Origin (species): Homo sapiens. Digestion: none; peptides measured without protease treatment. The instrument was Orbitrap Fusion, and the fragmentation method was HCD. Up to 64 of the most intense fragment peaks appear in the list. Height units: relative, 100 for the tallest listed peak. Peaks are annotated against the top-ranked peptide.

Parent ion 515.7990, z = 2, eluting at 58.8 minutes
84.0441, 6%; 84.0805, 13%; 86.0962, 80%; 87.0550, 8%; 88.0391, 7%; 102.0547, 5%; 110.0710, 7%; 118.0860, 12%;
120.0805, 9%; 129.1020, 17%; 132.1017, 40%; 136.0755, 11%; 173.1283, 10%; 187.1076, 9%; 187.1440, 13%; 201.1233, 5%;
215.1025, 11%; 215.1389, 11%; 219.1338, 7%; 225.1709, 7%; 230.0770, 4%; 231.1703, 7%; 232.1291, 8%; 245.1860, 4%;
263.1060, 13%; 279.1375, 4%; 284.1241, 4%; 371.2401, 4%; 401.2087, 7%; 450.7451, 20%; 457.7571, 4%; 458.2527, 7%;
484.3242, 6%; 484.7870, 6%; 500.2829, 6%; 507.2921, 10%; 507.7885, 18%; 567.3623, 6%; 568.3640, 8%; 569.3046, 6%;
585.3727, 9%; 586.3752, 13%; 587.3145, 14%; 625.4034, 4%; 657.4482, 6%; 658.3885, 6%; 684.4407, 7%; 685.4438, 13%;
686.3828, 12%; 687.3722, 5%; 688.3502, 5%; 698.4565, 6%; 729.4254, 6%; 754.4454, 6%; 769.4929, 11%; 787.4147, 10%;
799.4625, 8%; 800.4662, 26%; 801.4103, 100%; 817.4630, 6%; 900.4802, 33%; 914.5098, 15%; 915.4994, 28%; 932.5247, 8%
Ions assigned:
ion	m/z
imm(L/I)	86.10
imm(N)	87.06
imm(D)	88.04
y1	118.09
y2-NH3	215.10
y2	232.13
b3	371.24
b4	484.32
b5-H2O	567.36
b5	585.37
b6	684.44
b7	799.46
Peptide: RLTLTVDNV
Conf.: 99%
Elemental formula: C44H79N13O15; Share of listed intensity explained: 21%; Cleavages seen: 6 of 8; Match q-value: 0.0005; Organism: Homo sapiens; Precursor neutral mass: 1029.583 Da; Order taken from the database: R1-T3